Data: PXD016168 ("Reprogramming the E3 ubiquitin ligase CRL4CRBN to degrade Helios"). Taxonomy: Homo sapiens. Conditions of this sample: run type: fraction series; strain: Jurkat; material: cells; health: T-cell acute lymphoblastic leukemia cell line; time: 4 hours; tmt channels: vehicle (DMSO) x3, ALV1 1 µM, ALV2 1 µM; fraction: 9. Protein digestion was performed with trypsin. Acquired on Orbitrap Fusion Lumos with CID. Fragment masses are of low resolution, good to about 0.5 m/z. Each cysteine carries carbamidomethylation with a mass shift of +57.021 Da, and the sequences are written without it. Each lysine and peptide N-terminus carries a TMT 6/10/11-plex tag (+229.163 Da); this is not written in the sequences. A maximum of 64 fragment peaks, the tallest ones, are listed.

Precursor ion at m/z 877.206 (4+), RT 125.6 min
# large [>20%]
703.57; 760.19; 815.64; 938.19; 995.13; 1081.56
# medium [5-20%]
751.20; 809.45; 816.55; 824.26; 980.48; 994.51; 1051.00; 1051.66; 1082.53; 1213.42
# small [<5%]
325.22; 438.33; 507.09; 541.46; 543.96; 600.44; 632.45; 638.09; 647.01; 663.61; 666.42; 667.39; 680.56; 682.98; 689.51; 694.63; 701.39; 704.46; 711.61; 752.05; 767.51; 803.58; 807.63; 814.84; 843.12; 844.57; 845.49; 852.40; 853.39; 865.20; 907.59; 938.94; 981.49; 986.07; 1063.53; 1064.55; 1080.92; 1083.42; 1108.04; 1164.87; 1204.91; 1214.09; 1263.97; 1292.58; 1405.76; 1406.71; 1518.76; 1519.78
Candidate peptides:
1. DTGEGYQTPNIILDIQPGGNHVIEDSHK, 99%
Molecular formula: C147[13C]8H243N39[15N]2O51
Calculated monoisotopic mass: 3504.7891 Da
Bond coverage: 12 of 27
Precursor neutral mass: 3504.795 Da
Fragment annotation:
mz,ion
760.19,y12++ or b12++
703.57,b11++
1081.56,b8
938.19,y15++
809.45,y20+++
1213.42,y20++
1082.53,b8 13C
994.51,b16++ or y16++
1051.00,y17++
980.48,b7
824.26,y13++
1405.76,b11
852.40,b6
689.51,b5
981.49,b7 13C
1263.97,y21++
1406.71,b11 13C
632.45,b4
600.44,y3
1063.53,b8-H2O
711.61,y11++
682.98,y10++
844.57,y5
853.39,b6 13C